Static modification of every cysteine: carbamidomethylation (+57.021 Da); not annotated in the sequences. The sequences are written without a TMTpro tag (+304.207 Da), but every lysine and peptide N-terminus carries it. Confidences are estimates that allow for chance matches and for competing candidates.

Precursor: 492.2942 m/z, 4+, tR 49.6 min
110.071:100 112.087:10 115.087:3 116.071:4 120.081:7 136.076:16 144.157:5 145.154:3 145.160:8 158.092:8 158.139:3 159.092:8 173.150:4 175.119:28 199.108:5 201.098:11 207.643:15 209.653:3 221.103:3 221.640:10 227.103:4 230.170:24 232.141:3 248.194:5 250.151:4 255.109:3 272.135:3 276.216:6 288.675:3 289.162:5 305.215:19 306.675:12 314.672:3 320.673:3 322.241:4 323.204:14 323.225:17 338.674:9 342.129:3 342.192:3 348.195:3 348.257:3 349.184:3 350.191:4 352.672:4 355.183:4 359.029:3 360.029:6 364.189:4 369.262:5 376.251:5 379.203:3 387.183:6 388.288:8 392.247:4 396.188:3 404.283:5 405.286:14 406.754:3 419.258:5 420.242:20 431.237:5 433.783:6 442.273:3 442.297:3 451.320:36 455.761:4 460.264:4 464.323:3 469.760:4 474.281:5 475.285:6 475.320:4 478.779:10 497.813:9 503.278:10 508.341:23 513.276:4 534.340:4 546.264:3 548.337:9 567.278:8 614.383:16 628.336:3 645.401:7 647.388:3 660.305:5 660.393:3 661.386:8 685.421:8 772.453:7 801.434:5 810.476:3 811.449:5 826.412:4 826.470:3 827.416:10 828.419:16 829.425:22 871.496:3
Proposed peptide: KEQTPEHGK, secure, 99%
PTMs: only the fixed ones; Chemical formula: C68[13C]21H147N17[15N]6O25; Monoisotopic mass: 1965.1465 Da; Precursor mass error: +0.6 ppm; Matched intensity: 30%; Cleavages seen: 7 of 8; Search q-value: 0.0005; Protein: Ribosomal L1 domain-containing protein 1 (RSL1D1, O76021); Protein positions: 337-345; Taxon: Homo sapiens; Measured neutral mass: 1965.148 Da; Stretches of unproven order: P5-E6
Assignments: 451.320 y1, 508.341 y2, 645.401 y3, 323.204 y3 2+, 871.496 y5, 369.262 b1 2+, 433.783 b2 2+, 497.813 b3 2+, 548.337 b4 2+, 661.386 b6 2+, 110.071 imm H, 305.215 intact tag

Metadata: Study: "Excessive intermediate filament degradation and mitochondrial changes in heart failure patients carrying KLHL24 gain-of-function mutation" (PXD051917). Organism: Homo sapiens. Cardiomyocytes were lysed in SDS, reduced, alkylated, digested with trypsin, labelled with TMTpro, pooled and split into 20 high-pH fractions. FFPE heart tissue was digested label-free. Both were run on nanoLC C18 with Orbitrap Exploris 480 DDA. The peptides come from proteins digested with trypsin. Acquired on Orbitrap Exploris 480 with HCD.